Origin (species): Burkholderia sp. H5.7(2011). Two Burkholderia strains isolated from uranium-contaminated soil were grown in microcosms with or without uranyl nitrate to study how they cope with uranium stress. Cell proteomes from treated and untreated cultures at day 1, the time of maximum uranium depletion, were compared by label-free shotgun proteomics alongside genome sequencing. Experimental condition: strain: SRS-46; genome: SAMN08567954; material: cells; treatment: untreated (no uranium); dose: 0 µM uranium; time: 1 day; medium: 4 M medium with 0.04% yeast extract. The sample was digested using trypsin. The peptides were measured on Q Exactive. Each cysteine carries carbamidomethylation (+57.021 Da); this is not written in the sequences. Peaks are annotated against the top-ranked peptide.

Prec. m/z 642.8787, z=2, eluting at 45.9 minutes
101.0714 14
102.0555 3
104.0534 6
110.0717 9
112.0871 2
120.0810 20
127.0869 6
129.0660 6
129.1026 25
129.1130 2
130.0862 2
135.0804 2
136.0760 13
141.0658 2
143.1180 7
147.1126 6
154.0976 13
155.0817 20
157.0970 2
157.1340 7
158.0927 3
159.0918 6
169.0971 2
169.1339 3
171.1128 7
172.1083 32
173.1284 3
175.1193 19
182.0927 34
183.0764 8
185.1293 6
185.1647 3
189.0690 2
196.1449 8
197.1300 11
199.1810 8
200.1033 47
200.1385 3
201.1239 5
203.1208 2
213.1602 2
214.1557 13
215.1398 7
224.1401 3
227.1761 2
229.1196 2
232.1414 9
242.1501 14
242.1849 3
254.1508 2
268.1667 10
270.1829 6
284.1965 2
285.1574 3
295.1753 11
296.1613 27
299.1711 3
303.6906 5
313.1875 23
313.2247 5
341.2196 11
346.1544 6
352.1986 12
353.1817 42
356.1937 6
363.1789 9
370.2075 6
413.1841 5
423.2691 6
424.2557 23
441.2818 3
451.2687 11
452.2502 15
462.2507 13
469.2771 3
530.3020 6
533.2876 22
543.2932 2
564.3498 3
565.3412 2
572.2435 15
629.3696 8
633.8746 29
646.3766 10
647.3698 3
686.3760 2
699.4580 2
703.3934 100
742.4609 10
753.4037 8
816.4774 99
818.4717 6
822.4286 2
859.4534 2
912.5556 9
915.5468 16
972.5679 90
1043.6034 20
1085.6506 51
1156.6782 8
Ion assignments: y1 +R 175.1193, y2 +G 232.1414, y3 +M 363.1789, y4 +V 462.2507, y5 +A 533.2876, y6 +L 646.3766, y7 +G 703.3934, y7++ 352.1986, y8 +I 816.4774, y9 +V 915.5468, y10 +G 972.5679, y11 +I 1085.6506, y12 +A 1156.6782, b2 +QA 200.1033, b3 +I 313.1875, b4 +G 370.2075, b5 +V 469.2771, y1-NH3 158.0927, y3-NH3 346.1544, b2-H2O 182.0927, b2-NH3 183.0764, b3-H2O 295.1753, b3-NH3 296.1613, b4-NH3 353.1817, b5-H2O 451.2687, b5-NH3 452.2502, b6-H2O 564.3498, b6-NH3 565.3412, a1 101.0714, a2 172.1083, a5 441.2818, parent-H2O++ 633.8746, GV-CO internal 129.1026, IG-CO internal 143.1180, GV internal 157.0970, AI-CO internal 157.1340, IG internal 171.1128, AI internal 185.1293, VI-CO internal 185.1647, MG internal 189.0690, VI internal 213.1602, IGV internal 270.1829, IGL internal 284.1965, AIGV internal 341.2196, imm. M 104.0534, imm. R-NH3 112.0871, imm. R 129.1130
Interpretation: QAIGVIGLAVMGR
Match probability: 99%
Formula: C56H101N17O15S; Theoretical neutral mass: 1283.7384 Da; Share of listed intensity explained: 71%; Bond coverage: 12 of 12; Observed mass: 1283.743 Da
Probable second peptide in the scan: QIMGLLVNQLR, 2+, precursor 642.88. Ions: b2 242.1501, y4 530.3020, b5 543.2932, y5 629.3696, y6 742.4609, y9 1043.6034